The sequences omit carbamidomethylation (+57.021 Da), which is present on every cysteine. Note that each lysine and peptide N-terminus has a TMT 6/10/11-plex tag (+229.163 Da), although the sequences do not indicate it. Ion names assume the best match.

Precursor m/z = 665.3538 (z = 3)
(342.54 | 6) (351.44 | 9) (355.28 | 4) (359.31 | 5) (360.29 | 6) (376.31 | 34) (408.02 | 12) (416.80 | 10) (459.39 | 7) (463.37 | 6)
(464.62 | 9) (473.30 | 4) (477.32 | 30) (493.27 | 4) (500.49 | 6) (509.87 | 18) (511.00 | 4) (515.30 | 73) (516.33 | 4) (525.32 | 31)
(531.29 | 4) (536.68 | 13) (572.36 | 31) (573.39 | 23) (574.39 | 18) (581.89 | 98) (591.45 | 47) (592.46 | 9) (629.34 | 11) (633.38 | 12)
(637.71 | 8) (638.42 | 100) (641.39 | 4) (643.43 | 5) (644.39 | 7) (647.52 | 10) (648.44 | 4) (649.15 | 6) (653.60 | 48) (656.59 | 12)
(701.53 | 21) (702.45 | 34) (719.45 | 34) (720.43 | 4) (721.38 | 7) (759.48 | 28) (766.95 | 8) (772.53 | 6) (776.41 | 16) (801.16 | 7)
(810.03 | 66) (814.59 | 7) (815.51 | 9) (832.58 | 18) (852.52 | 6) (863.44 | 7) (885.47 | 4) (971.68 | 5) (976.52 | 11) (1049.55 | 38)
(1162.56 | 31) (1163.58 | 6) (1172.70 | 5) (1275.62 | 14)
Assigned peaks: 360.29 y4++, 376.31 y1, 416.80 y5++, 459.39 y2-H2O, 473.30 y6++, 477.32 y2, 525.32 b9++, 581.89 b10++, 591.45 y3, 592.46 y3 isotope, 629.34 b11-H2O++, 638.42 b11++, 701.53 y4-H2O, 702.45 b12++, 719.45 y4, 720.43 y4 isotope, 759.48 b13++, 776.41 b6, 810.03 b14++, 814.59 y5-H2O, 815.51 y5-NH3, 832.58 y5, 863.44 b7, 1049.55 b9, 1162.56 b10, 1163.58 b10 isotope, 1275.62 b11
ID: EDSSGASGEILQNTK
Estimated probability: 99%
Modifications: only the fixed ones; Matched intensity: 63%; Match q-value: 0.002; Protein: Probable ATP-dependent RNA helicase DDX60-like (DDX60L, Q5H9U9); Protein positions: 548-562; Taxon: Homo sapiens; Measured neutral mass: 1993.040 Da; Order not shown by the fragments: E1-A6, G8-E9

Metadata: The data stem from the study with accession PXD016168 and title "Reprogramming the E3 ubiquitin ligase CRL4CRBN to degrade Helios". Species of origin: Homo sapiens. Proteolytic enzyme: trypsin. These are CID spectra acquired on Orbitrap Fusion Lumos. MS2 resolution: low (0.5 m/z tolerance).